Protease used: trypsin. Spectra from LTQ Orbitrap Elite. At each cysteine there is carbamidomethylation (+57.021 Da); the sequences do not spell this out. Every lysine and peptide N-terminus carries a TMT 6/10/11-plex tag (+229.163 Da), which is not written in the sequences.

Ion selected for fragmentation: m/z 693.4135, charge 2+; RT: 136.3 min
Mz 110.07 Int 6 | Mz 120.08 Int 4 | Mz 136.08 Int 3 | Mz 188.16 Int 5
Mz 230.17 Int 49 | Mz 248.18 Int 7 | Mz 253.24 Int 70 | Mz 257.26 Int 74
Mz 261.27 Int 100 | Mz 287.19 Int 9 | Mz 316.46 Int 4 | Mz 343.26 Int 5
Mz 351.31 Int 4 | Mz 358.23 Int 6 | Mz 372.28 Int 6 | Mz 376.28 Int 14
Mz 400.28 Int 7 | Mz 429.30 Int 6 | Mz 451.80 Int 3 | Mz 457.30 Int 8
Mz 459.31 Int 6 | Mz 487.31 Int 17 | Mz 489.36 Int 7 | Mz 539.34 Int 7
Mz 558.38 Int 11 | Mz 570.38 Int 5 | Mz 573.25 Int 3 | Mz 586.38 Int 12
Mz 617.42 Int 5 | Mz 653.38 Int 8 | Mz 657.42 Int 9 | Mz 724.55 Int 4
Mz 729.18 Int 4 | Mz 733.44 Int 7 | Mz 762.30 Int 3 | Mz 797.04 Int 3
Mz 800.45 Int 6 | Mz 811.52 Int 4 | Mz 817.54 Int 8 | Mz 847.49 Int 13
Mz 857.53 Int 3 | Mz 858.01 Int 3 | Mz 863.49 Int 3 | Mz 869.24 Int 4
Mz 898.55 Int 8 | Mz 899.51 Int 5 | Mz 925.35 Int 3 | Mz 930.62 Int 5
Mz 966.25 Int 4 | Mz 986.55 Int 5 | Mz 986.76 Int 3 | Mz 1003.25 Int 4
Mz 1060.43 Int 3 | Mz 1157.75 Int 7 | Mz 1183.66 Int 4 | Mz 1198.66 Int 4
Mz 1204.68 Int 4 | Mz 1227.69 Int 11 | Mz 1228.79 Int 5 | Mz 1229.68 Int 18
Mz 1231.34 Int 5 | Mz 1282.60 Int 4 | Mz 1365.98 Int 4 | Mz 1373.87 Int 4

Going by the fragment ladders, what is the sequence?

Since the precursor at m/z 693.4135 has charge 2+, its neutral mass is 1384.812 Da.

The y ions, taken from the C-terminus, build up from water plus a proton (19.018):
y1 376.28: +357.26 = K(+229.16)
y2 539.34: +163.06 = Y
y3 653.38: +114.04 = N
y4 800.45: +147.07 = F
y5 899.51: +99.06 = V
y6 986.55: +87.04 = S
What remains between the final y ion and the whole peptide (MH+)? 399.27 = a gap, perhaps A + V, or G + L/I, after taking off the terminal +229.16

b-ion series, N-terminus onward, starting at 1.007 (a proton):
b1 287.19: +286.18 = G with the terminal +229.16
b2 400.28: +113.09 = L/I
b3 487.31: +87.03 = S
b4 586.38: +99.07 = V
b5 733.44: +147.06 = F
b6 847.49: +114.05 = N
What is left from the last b ion to MH+ less water: 520.32 = a gap, perhaps K(+229.16) + Y

Peptide matched to the spectrum: GLSVFNYK, computed mass 1384.812 Da. Note that the steps do not separate L from I.

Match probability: 99%
Fragment assignments: immonium F = 120.08 | immonium Y = 136.08 | cleaved tag = 230.17 | b1 = 287.19 | a2 = 372.28 | y1 = 376.28 | b2 = 400.28 | a3 = 459.31 | b3 = 487.31 | y2 = 539.34 | a4 = 558.38 | b4 = 586.38 | y3 = 653.38 | b5 = 733.44 | y4 = 800.45 | b6 = 847.49 | y5 = 899.51 | y6 = 986.55